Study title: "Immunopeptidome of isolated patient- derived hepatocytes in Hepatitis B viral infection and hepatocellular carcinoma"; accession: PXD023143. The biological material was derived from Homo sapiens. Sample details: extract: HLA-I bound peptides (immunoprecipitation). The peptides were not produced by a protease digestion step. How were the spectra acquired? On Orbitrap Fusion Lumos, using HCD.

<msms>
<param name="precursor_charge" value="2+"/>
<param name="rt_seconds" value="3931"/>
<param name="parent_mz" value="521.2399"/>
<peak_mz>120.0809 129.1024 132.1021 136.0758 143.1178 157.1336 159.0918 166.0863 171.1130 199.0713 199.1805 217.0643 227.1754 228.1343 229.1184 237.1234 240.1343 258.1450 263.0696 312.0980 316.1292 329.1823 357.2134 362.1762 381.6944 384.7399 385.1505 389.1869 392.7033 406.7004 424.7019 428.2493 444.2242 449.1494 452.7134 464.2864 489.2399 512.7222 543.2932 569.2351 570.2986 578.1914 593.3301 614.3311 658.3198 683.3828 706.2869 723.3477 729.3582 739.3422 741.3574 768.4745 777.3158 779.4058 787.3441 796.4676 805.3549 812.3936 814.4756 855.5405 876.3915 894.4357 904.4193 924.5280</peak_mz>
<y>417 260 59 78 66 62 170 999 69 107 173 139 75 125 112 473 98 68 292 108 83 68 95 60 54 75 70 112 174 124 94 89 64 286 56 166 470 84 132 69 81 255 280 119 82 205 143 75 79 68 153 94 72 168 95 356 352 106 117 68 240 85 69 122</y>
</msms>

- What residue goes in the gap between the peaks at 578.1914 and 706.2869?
  Spacing 128.0955 -> lysine (K), residue mass 128.0950.

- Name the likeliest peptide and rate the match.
  M[Oxidation]DWEKVAF
Probability correct: 99%

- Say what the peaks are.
  y1 166.0863, y2 237.1234, precursor-64(2+) 489.2399, immonium F 120.0809, b6 805.3549, b2 263.0696, b3 449.1494, y5 593.3301, b4 578.1914, b7 876.3915, immonium W 159.0918, y6 779.4058, y4 464.2864, b6-64 741.3574, b5 706.2869, internal WEKV 543.2932, b2-64 199.0713, b7-64 812.3936, internal EK-18 240.1343, b6-18 787.3441, internal EKV 357.2134, internal EKVA 428.2493, y7 894.4357, precursor-17(2+) 512.7222, internal WE 316.1292, b3-64 385.1505, internal VA 171.1130, internal EK 258.1450, internal VA-28 143.1178, internal WEK 444.2242, y6-17(2+) 381.6944